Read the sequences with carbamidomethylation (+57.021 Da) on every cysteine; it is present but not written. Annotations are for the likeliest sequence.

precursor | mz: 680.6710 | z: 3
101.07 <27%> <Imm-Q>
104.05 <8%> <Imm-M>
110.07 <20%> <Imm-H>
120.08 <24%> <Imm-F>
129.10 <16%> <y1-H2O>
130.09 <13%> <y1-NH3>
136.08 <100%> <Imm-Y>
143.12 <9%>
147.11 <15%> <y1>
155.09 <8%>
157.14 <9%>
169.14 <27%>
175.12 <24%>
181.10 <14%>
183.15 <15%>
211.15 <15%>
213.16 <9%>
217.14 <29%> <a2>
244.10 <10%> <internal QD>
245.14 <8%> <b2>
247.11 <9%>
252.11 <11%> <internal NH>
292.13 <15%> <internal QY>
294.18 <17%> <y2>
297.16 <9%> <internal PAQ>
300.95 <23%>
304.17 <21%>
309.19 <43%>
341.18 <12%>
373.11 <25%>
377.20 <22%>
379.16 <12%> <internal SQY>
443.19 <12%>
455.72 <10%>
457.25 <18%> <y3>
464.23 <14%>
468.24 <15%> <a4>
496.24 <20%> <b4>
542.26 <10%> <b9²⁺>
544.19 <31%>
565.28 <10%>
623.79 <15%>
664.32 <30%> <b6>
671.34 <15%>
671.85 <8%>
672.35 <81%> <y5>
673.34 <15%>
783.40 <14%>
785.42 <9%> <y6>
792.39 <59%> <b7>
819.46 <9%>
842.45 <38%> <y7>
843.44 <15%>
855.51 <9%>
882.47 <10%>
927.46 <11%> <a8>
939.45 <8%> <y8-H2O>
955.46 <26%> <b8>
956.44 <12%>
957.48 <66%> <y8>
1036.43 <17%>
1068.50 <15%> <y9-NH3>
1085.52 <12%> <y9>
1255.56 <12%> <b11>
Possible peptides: {"LMNHPAQYQDGISQYFK": 0.99}
Elemental formula: C92H134N24O27S | Monoisotopic mass: 2038.9571 Da | Precursor mass error: +16.7 ppm | Bond coverage: 12 of 16 | Organism: Brochothrix thermosphacta | Neutral mass: 2038.991 Da | Order taken from the database: L1-M2, N3-H4, P5-A6, S13-Q14

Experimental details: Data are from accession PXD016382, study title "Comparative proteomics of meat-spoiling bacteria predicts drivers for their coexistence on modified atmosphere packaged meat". Sample details: material: bacterial cells; medium: meat simulation medium; time: exponential growth phase. The digest was prepared with trypsin. Spectra from Q Exactive HF-X, fragmentation method HCD.